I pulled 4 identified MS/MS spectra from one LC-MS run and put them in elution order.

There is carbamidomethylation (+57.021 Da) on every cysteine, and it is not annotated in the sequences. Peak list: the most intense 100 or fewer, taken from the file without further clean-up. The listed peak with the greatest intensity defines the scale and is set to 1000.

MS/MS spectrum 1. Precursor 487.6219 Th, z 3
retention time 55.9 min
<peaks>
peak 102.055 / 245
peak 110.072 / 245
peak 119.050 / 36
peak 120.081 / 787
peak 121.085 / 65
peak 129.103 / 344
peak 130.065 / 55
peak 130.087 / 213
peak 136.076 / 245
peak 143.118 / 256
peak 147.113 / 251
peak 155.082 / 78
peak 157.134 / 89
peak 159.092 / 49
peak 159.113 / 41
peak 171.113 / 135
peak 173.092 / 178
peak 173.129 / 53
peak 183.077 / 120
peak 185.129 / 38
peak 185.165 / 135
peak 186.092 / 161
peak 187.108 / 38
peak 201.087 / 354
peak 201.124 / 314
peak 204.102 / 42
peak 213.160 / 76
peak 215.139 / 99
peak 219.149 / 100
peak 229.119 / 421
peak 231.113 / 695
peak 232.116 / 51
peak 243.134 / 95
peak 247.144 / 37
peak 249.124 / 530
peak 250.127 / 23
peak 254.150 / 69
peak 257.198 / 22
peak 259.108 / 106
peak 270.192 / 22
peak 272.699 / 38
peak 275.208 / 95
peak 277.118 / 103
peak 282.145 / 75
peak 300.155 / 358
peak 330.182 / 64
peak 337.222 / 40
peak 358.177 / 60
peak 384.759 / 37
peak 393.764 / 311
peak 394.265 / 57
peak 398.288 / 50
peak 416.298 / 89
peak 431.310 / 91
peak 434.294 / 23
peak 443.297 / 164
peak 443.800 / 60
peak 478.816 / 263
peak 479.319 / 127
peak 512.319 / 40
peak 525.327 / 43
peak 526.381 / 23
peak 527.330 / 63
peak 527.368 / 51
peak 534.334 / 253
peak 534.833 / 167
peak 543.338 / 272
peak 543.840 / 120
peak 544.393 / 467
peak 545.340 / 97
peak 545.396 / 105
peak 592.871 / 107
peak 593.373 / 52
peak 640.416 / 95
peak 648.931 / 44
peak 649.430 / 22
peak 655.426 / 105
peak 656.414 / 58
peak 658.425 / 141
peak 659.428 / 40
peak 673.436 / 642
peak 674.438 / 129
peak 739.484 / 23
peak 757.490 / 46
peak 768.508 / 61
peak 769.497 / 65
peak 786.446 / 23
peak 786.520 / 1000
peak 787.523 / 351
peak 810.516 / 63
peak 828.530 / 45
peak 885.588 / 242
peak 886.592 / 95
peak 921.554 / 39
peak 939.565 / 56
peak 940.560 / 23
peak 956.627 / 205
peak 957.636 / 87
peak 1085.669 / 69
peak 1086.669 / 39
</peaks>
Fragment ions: 147.113 y1 | 275.208 y2 | 431.310 y3 | 544.393 y4 | 272.699 y4^2 | 673.436 y5 | 337.222 y5^2 | 786.520 y6 | 393.764 y6^2 | 885.588 y7 | 443.297 y7^2 | 956.627 y8 | 478.816 y8^2 | 1085.669 y9 | 543.338 y9^2 | 592.871 y10^2 | 277.118 b2 | 129.103 y1-18 | 130.087 y1-17 | 257.198 y2-18 | 526.381 y4-18 | 527.368 y4-17 | 655.426 y5-18 | 656.414 y5-17 | 768.508 y6-18 | 769.497 y6-17 | 384.759 y6-18^2 | 434.294 y7-18^2 | 534.334 y9-18^2 | 259.108 b2-18 | 358.177 b3-18 | 102.055 a1 | 249.124 a2 | 143.118 int(AV-28) | 171.113 int(AV) | 173.092 int(EA-28) | 183.077 int(EA-18) | 185.165 int(VL-28) | 201.087 int(EA) | 201.124 int(VE-28) | 213.160 int(VL) | 215.139 int(LE-28) | 219.149 int(FV-28) | 229.119 int(VE) | 243.134 int(LE) | 247.144 int(FV) | 270.192 int(LR) | 282.145 int(VEA-18) | 300.155 int(VEA) | 398.288 int(LRK) | 512.319 int(LELR) | 527.330 int(ELRK) | 120.081 immonium F | 121.085 immonium F 13C | 250.127 a2 13C | 394.265 y6^2 13C | 443.800 y7^2 13C | 479.319 y8^2 13C | 534.833 y9-18^2 13C | 543.840 y9^2 13C | 545.396 y4 13C | 593.373 y10^2 13C | 674.438 y5 13C | 787.523 y6 13C | 886.592 y7 13C | 957.636 y8 13C | 1086.669 y9 13C
Proposed peptide: EFVEAVLELRKK (confidence 99%)

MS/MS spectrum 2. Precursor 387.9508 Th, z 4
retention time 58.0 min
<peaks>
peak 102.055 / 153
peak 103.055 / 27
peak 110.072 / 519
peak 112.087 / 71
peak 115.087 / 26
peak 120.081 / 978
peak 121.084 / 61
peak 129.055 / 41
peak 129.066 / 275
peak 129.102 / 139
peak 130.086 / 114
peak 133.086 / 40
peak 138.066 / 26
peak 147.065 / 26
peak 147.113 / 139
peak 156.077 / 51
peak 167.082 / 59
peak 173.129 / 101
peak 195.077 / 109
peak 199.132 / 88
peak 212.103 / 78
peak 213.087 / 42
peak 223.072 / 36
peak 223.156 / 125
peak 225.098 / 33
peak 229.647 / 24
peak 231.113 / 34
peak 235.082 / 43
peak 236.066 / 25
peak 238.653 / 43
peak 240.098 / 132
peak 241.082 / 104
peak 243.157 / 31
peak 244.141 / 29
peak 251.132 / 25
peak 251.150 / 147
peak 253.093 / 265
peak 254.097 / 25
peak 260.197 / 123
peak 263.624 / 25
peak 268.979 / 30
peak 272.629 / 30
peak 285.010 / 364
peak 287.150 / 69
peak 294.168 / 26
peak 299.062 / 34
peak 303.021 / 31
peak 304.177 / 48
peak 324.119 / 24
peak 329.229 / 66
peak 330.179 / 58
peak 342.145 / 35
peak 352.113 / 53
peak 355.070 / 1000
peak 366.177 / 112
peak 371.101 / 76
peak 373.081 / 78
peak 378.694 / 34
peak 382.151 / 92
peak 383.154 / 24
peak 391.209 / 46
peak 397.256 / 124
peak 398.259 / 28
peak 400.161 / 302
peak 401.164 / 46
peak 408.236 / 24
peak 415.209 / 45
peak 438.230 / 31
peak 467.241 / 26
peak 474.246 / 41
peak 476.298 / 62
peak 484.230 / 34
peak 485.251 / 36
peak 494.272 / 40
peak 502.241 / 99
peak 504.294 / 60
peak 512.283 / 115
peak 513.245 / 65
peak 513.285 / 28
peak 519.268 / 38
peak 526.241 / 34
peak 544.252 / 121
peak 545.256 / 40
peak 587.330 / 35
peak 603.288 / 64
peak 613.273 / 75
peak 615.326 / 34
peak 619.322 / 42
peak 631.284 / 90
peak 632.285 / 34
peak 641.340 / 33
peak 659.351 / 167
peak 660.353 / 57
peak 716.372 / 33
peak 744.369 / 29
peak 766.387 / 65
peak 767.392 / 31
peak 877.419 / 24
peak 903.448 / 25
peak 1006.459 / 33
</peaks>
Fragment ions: 147.113 y1 | 260.197 y2 | 397.256 y3 | 199.132 y3^2 | 512.283 y4 | 659.351 y5 | 330.179 y5^2 | 129.102 y1-18 | 130.086 y1-17 | 494.272 y4-18 | 641.340 y5-18 | 240.098 b2-18 | 241.082 b2-17 | 102.055 a1 | 366.177 int(DHI) | 391.209 int(FRS) | 400.161 int(FDH) | 504.294 int(FRSI) | 513.245 int(IFDH) | 110.072 immonium H | 112.087 immonium R-17 | 120.081 immonium F | 121.084 immonium F 13C | 398.259 y3 13C | 401.164 int(FDH) 13C | 513.285 y4 13C | 660.353 y5 13C
Proposed peptide: EQEFRSIFDHIK (confidence 90%)

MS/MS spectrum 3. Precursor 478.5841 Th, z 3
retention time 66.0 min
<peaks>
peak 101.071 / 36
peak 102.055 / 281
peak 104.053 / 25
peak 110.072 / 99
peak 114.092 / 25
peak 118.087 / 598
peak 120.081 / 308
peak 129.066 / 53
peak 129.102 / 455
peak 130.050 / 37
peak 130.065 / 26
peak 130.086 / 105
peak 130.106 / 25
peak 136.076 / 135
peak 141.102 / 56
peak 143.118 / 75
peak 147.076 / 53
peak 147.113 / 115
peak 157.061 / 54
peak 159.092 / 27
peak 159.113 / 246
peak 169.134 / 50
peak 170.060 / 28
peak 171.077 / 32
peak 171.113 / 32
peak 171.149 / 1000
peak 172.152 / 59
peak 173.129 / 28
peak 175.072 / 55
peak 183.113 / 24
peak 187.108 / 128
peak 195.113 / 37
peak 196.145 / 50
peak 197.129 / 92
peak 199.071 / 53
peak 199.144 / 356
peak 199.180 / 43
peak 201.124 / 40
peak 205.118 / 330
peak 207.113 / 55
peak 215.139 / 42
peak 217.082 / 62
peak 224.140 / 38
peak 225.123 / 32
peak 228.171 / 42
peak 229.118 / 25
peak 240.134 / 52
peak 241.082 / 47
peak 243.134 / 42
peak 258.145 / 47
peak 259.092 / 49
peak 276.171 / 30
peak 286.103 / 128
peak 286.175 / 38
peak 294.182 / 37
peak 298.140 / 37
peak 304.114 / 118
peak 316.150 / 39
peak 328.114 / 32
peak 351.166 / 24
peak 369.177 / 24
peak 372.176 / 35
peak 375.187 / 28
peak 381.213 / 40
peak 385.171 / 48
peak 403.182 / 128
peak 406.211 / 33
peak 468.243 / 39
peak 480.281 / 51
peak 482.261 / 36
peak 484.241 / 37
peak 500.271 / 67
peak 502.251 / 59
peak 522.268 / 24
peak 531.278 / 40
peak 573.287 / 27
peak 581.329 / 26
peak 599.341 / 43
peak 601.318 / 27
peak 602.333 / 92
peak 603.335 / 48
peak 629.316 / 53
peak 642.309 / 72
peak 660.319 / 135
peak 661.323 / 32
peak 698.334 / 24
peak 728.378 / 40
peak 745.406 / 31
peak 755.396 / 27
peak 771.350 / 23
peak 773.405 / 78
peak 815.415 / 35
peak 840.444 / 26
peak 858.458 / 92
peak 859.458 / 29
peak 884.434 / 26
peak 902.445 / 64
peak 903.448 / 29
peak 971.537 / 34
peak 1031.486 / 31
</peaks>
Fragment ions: 118.087 y1 | 205.118 y2 | 531.278 y9^2 | 199.144 b2 | 286.175 b3 | 502.251 b5 | 601.318 b6 | 858.458 b8 | 971.537 b9 | 187.108 y2-18 | 316.150 y3-18 | 815.415 y7-18 | 522.268 y9-18^2 | 484.241 b5-18 | 840.444 b8-18 | 171.149 a2 | 286.103 int(SSE-18) | 304.114 int(SSE) | 372.176 int(EIE) | 403.182 int(VSSE) | 500.271 int(KEIE) | 102.055 immonium E | 172.152 a2 13C | 859.458 b8 13C
Proposed peptide: VVSSEVKEIEESV (confidence 99%)

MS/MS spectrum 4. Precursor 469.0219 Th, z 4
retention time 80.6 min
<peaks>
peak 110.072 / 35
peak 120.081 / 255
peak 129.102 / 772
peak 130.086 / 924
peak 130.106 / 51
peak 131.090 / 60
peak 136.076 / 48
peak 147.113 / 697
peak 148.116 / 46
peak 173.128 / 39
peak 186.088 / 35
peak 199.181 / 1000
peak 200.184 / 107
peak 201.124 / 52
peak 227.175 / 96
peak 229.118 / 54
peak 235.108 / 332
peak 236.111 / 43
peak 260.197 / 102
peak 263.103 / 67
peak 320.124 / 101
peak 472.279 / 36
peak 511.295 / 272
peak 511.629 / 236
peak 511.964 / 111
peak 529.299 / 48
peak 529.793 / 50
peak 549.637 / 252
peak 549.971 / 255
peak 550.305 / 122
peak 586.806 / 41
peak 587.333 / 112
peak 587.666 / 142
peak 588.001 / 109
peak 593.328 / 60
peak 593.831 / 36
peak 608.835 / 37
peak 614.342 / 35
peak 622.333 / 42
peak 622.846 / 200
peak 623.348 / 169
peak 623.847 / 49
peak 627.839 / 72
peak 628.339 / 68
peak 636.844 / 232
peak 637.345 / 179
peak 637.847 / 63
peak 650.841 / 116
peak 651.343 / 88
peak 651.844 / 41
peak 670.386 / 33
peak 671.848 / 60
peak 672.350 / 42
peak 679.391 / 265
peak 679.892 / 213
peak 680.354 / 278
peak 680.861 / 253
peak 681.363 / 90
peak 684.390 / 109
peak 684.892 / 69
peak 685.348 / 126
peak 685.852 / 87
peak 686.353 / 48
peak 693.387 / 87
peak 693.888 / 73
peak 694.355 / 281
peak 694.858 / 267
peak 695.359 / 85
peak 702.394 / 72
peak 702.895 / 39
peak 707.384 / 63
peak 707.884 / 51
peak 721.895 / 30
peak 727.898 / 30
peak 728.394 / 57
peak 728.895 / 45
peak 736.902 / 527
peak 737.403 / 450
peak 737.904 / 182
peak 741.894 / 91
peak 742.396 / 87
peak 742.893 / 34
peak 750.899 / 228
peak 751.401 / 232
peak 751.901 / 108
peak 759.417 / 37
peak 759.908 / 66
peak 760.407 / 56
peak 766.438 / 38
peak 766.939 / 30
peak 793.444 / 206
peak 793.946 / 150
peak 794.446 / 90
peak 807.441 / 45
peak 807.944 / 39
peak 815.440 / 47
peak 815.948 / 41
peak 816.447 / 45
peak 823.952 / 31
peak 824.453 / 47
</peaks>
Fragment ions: 147.113 y1 | 260.197 y2 | 766.438 y14^2 | 511.295 y14^3 | 823.952 y15^2 | 549.637 y15^3 | 587.333 y16^3 | 227.175 b2 | 807.441 b15^2 | 129.102 y1-18 | 130.086 y1-17 | 684.390 y13-17^2 | 815.440 y15-17^2 | 199.181 a2 | 173.128 int(SL-28) | 186.088 int(NA) | 201.124 int(SL) | 229.118 int(ID) | 235.108 int(DF-28) | 263.103 int(DF) | 320.124 int(DFG) | 120.081 immonium F | 130.106 y1-18 13C | 131.090 y1-17 13C | 148.116 y1 13C | 200.184 a2 13C | 236.111 int(DF-28) 13C | 511.629 y14^3 13C | 511.964 y14^3 13C2 | 549.971 y15^3 13C | 550.305 y15^3 13C2 | 587.666 y16^3 13C | 588.001 y16^3 13C2 | 684.892 y13-17^2 13C | 766.939 y14^2 13C | 807.944 b15^2 13C | 815.948 y15-17^2 13C | 816.447 y15-17^2 13C2 | 824.453 y15^2 13C
Proposed peptide: LIDFGLARRLENAGSLK (confidence 99%)

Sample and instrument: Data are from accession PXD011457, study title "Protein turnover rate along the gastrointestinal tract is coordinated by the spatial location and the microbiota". Origin (species): Mus musculus. The study measures protein turnover and expression of intestinal epithelial cell proteins in mice by in vivo stable isotope labelling over time. Five intestinal segments are compared, and germ-free mice are compared with conventionally raised mice. Sample details: fraction: SAX fraction pH 3. The proteins underwent trypsin digestion. Method used for fragmentation: HCD.